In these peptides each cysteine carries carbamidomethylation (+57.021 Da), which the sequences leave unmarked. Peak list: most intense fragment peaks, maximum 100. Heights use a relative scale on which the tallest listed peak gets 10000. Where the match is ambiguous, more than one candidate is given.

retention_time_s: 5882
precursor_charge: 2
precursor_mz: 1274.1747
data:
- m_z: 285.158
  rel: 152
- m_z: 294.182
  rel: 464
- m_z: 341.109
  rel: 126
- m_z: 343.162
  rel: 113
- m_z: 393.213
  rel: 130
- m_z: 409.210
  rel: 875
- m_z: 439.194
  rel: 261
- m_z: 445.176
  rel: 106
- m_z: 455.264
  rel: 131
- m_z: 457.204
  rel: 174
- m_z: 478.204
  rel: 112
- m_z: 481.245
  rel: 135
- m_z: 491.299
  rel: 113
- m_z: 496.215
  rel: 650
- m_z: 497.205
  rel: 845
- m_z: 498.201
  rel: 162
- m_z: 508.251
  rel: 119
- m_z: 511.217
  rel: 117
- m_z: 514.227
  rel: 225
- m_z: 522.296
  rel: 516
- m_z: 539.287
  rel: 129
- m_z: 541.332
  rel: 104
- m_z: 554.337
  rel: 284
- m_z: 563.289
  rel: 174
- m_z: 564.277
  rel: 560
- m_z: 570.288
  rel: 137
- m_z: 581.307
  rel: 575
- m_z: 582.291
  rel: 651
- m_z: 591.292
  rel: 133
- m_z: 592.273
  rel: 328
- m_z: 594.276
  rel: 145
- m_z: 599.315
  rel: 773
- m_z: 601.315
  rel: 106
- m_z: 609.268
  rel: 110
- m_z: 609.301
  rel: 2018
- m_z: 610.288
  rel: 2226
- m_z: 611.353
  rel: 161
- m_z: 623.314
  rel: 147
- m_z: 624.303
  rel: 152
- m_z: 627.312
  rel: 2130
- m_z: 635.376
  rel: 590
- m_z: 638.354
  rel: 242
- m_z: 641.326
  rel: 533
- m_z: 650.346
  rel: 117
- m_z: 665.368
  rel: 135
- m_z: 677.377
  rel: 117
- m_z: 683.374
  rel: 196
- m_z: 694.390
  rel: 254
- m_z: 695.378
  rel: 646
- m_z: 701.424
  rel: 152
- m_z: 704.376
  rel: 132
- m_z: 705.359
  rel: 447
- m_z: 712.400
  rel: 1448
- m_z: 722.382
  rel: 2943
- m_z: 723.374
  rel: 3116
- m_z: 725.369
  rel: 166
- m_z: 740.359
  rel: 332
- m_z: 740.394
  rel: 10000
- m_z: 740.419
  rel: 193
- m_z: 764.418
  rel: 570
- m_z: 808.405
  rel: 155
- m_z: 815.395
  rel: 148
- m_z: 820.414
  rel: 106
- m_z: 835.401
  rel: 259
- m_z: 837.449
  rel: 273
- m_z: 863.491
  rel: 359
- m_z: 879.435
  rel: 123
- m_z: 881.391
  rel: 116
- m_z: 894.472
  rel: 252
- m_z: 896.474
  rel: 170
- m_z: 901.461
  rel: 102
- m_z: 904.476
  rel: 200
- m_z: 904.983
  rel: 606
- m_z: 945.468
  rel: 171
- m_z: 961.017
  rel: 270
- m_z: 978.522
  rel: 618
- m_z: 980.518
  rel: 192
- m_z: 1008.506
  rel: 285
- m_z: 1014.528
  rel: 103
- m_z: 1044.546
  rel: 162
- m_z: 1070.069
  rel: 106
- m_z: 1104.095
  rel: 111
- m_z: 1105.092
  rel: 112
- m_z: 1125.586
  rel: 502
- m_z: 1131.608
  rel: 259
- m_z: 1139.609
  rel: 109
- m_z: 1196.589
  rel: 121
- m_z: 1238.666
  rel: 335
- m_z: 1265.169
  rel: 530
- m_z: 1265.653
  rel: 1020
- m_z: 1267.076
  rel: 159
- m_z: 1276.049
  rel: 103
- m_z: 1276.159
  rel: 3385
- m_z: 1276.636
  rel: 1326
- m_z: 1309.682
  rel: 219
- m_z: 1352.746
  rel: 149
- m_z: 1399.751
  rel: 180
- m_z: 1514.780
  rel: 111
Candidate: EGVGNGLIPGNSTLIFDVELLDFK
Confidence: uncertain, 50%
Lower-ranked matches: EGVGNGLIPGNSTLLFDVELLDFK (uncertain, 50%)
The sequence fits with Ile and with Leu.
Fragment matches for the leading candidate:
285.158  NGL internal
294.182  y2+
343.162  b4+
409.210  y3+
439.194  b5-H2O+
457.204  b5+
496.215  b6-H2O+
497.205  b6-NH3+
514.227  b6+
522.296  y4+
570.288  PGNSTL internal
599.315  a7+
609.301  b7-H2O+
610.288  b7-NH3+
627.312  b7+
635.376  y5+
712.400  a8+
722.382  b8-H2O+
723.374  b8-NH3+
740.394  b8+
764.418  y6+
820.414  b9-NH3+
837.449  b9+
863.491  y7+
894.472  b10+
904.476  y16++
961.017  y17++
978.522  y8+
980.518  a11+
1008.506  b11+
1125.586  y9+
1131.608  y21++
1196.589  b13+
1238.666  y10+
1265.169  prec-H2O++
1265.653  prec-NH3++
1309.682  b14+

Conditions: This one is from Adineta vaga. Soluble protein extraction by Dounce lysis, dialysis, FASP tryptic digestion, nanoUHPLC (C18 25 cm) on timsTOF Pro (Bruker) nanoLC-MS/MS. Experimental condition: material: whole animal soluble protein extract. The digesting enzyme was trypsin. The mass spectrometer used for acquisition was timsTOF Pro.